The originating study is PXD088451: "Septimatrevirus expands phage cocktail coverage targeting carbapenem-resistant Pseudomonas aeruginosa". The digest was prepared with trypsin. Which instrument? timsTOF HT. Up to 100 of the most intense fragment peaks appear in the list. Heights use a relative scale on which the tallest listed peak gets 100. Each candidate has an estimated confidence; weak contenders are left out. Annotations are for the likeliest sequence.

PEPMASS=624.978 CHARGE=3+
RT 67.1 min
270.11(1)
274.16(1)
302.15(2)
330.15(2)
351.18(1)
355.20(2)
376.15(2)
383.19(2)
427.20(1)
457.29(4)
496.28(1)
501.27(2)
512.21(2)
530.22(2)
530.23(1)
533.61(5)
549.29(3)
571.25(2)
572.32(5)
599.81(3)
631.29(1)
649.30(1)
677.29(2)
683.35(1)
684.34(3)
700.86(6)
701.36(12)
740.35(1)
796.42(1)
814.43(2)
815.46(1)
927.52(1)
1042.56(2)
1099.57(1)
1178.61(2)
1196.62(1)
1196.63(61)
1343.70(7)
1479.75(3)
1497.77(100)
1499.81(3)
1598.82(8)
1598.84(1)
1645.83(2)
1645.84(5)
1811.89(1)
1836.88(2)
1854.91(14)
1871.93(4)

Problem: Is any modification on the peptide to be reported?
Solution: Yes, record cyclisation to pyroglutamate on the N-terminus.

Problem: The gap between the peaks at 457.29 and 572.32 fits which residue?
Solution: Here the gap is 115.03, a match for aspartate (D) with its residue mass of 115.03.

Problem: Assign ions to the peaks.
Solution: y14 1497.77, y11 1196.63, y6 701.36, y15 1598.82, y12 1343.70, y13++ 700.86, y15+++ 533.61, y5 572.32, y4 457.29, y6-NH3 684.34, y14-H2O 1479.75, internal PGDL 383.19, y9 1042.56, y7 814.43, b3 376.15, y11-H2O 1178.61, internal PGFPGD 571.25, b5 530.22, b6 677.29, internal PGF 302.15, b5-H2O 512.21, y6-H2O 683.35, y8 927.52, a6 649.30, y6++ 351.18, y7-H2O 796.42, internal PGDLI 496.28, y10 1099.57

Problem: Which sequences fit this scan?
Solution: (pyro)-QYTPGFPGDLIEDGPKR
Confidence in the match: 0.99